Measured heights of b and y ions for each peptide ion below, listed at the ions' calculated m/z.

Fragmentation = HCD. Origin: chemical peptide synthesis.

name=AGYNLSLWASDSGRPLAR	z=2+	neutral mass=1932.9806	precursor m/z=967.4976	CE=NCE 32
Ion m/z	Height	label
175.119	467	y1
246.156	68	y2
292.129	78	b3
406.172	221	b4
456.293	567	y4
515.275	32	y10^2
519.256	180	b5
606.288	125	b6
608.315	119	y11^2
664.857	61	y12^2
669.415	29	y6
708.373	70	y13^2
719.372	113	b7
756.448	999	y7
764.915	122	y14^2
821.937	76	y15^2
871.474	47	y8
903.468	79	y16^2
905.452	96	b8
931.979	20	y17^2
958.506	633	y9
976.489	73	b9
1029.544	142	y10
1063.521	26	b10
1178.548	128	b11
1215.623	158	y11
1328.707	71	y12
1415.739	74	y13
1478.702	158	b14
1759.876	88	b17

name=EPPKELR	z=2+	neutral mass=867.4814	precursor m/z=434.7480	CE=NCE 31
Ion m/z	Height	label
175.119	246	y1
288.203	198	y2
321.700	453	y5^2
370.227	352	y6^2
417.246	357	y3
545.341	222	y4
642.393	999	y5

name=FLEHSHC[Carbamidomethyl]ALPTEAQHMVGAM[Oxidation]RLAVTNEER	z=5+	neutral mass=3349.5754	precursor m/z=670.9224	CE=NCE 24
Ion m/z	Height	label
175.119	52	y1
261.160	70	b2
304.162	58	y2
328.145	17	b8^3
376.180	38	b6^2
390.202	19	b3
456.195	137	b7^2
491.714	481	b8^2
527.261	16	b4
548.256	585	b9^2
577.287	105	y15^3
586.939	103	b15^3
617.814	23	y10^2
630.619	48	b16^3
643.652	38	y17^3
648.295	27	y5
653.333	81	y11^2
681.843	87	y12^2
686.667	36	y18^3
711.827	36	b12^2
720.349	57	y19^3
731.378	282	y13^2
747.346	69	b13^2
747.363	69	y6
751.352	54	b6
752.700	999	y20^3
790.395	134	y21^3
796.898	116	y14^2
811.375	42	b14^2
814.074	59	y22^3
865.427	64	y15^2
1095.504	71	b9

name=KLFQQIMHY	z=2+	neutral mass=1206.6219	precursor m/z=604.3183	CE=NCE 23
Ion m/z	Height	label
182.081	65	y1
242.186	105	b2
319.140	379	y2
389.255	39	b3
450.181	150	y3
483.729	28	y7^2
513.781	999	b8^2
517.313	20	b4
540.271	16	y8^2
563.265	62	y4
645.372	43	b5
691.323	80	y5
758.456	142	b6
819.382	111	y6
889.496	516	b7
966.450	443	y7
1026.555	58	b8
1079.534	312	y8

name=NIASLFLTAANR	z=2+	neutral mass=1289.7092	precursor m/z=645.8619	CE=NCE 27
Ion m/z	Height	label
175.119	62	y1
228.134	297	b2
299.171	121	b3
360.199	62	y3
386.203	63	b4
431.236	60	y4
499.287	29	b5
532.284	163	y5
645.368	999	y6
792.436	353	y7
860.488	69	b8
905.520	121	y8
992.552	250	y9
1063.589	423	y10

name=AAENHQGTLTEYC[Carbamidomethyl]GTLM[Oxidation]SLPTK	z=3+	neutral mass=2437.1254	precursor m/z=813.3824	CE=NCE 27
Ion m/z	Height	label
143.081	31	b2
147.113	82	y1
248.160	72	y2
345.213	999	y3
405.180	29	b8^2
458.297	113	y4
512.246	132	b10^2
523.226	46	b5
545.329	163	y5
562.278	193	y10^2
576.768	171	b11^2
643.810	163	y11^2
651.284	102	b6
658.299	86	b12^2
692.365	257	y6
708.306	42	b7
738.315	54	b13^2
805.449	193	y7
809.354	139	b8
817.349	64	b15^2
873.891	50	b16^2
906.496	106	y8
922.438	255	b9
947.409	39	b17^2
963.518	730	y9
990.925	48	b18^2
1023.485	115	b10
1123.549	525	y10
1152.528	428	b11
1286.612	262	y11
1315.591	267	b12
1415.655	82	y12
1475.622	46	b13
1516.702	41	y13

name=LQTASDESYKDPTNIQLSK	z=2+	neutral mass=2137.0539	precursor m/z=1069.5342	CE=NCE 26
Ion m/z	Height	label
234.145	194	y2
242.150	167	b2
343.198	52	b3
347.229	267	y3
475.287	266	y4
588.372	70	y5
616.294	194	b6
832.368	95	b8
896.423	160	b16^2
898.439	179	y16^2
900.515	999	y8
948.963	634	y17^2
952.965	137	b17^2
995.432	65	b9
996.481	156	b18^2
1012.992	76	y18^2
1015.542	404	y9
1123.527	78	b10
1143.637	224	y10
1238.554	796	b11
1306.700	58	y11
1522.775	54	y13

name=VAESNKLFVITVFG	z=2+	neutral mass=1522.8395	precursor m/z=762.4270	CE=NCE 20
Ion m/z	Height	label
171.113	51	b2
223.108	999	y2
300.155	40	b3
322.176	208	y3
387.187	17	b4
423.224	257	y4
494.777	80	b9^2
501.230	63	b5
536.308	239	y5
551.319	255	b10^2
601.843	971	b11^2
629.325	119	b6
635.376	33	y6
651.377	620	b12^2
724.911	327	b13^2
742.409	87	b7
889.478	188	b8
988.546	356	b9
1023.624	20	y9
1101.630	537	b10
1137.667	19	y10
1202.678	331	b11
1224.699	18	y11
1301.746	520	b12
1353.741	15	y12

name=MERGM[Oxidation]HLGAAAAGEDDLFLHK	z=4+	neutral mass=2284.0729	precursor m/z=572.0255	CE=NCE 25
Ion m/z	Height	label
147.113	56	y1
272.666	12	y4^2
284.172	33	y2
329.208	32	y5^2
379.657	80	b6^2
386.721	39	y6^2
397.256	24	y3
436.199	47	b7^2
444.235	31	y7^2
464.710	25	b8^2
500.229	35	b9^2
505.222	9	b15^3
508.756	10	y8^2
509.932	18	y15^3
535.747	75	b10^2
537.267	44	y9^2
544.324	78	y4
571.266	150	b11^2
572.785	999	y10^2
606.784	98	b12^2
608.304	30	y11^2
635.295	119	b13^2
643.822	22	y12^2
657.408	26	y5
667.977	15	b19^3
679.341	25	y13^2
699.816	39	b14^2
707.852	57	y14^2
713.663	17	b20^3
758.307	34	b6
764.394	28	y15^2
814.843	82	b16^2
871.385	28	b17^2
871.391	28	b7
887.462	35	y7
1073.526	14	y9

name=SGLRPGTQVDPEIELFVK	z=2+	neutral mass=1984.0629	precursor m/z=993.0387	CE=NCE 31
Ion m/z	Height	label
147.113	187	y1
246.181	268	y2
393.250	189	y3
414.246	150	b4
506.334	123	y4
619.312	267	b12^2
635.376	59	y5
675.854	277	b13^2
740.376	654	b14^2
796.918	162	b15^2
797.426	133	b8
870.452	109	b16^2
896.495	140	b9
974.556	303	y8
1011.522	999	b10
1089.583	356	y9
1237.617	244	b12
1350.701	82	b13
1479.744	228	b14
1571.832	83	y14
1592.828	125	b15
1739.896	131	b16

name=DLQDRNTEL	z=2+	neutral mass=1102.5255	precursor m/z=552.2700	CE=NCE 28
Ion m/z	Height	label
132.102	435	y1
229.118	429	b2
261.145	55	y2
357.177	97	b3
362.192	24	y3
371.678	29	b6^2
422.201	250	b7^2
438.215	107	y7^2
486.723	109	b8^2
494.757	19	y8^2
628.305	113	b5
632.336	116	y5
742.348	260	b6
747.363	660	y6
843.396	645	b7
875.422	999	y7
972.438	899	b8

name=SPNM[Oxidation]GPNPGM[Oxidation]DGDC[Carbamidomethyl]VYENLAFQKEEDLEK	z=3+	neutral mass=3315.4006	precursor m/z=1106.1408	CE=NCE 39
Ion m/z	Height	label
147.113	376	y1
185.092	324	b2
276.155	184	y2
299.135	349	b3
389.239	319	y3
446.170	437	b4
503.192	237	b5
504.266	331	y4
600.245	48	b6
618.809	40	y10^2
633.309	422	y5
714.288	999	b7
762.352	424	y6
811.340	49	b8
868.362	89	b9
890.447	605	y7
1015.397	87	b10
1018.505	170	y8
1165.573	307	y9
1236.611	352	y10
1349.695	79	y11
1463.738	106	y12
1592.780	61	y13
1755.844	52	y14

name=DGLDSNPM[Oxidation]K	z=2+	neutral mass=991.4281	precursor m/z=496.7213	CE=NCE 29
Ion m/z	Height	label
147.113	111	y1
173.056	117	b2
286.140	139	b3
294.148	47	y2
354.155	13	y6^2
391.201	430	y3
401.167	147	b4
410.697	148	y7^2
439.208	12	y8^2
488.199	70	b5
505.244	125	y4
592.276	452	y5
602.242	23	b6
707.303	999	y6
820.387	139	y7
846.330	19	b8
877.408	96	y8